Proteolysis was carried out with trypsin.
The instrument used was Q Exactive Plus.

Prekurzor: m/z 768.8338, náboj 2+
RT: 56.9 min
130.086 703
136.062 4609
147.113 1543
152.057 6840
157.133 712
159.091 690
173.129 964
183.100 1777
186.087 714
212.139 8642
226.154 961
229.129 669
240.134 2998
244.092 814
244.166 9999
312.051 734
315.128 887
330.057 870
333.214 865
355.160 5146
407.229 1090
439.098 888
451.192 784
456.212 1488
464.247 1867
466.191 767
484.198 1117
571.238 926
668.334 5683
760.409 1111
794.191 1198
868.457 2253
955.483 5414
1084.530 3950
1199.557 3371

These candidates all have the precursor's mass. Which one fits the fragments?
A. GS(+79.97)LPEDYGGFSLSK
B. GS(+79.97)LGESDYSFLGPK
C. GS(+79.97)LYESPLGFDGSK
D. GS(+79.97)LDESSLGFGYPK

It is D, GS(+79.97)LDESSLGFGYPK. b and y ions matched in the spectrum: 2 for A, 3 for B, 2 for C and 9 for D.

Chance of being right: 0.99
Ions assigned: {"130.086": "y1-NH3", "147.113": "y1", "226.154": "y2-H2O", "240.134": "b3-H3PO4", "244.166": "y2", "355.160": "b4-H3PO4", "407.229": "y3", "464.247": "y4", "571.238": "b6-H3PO4", "668.334": "y6", "868.457": "y8", "955.483": "y9", "1084.530": "y10", "1199.557": "y11"}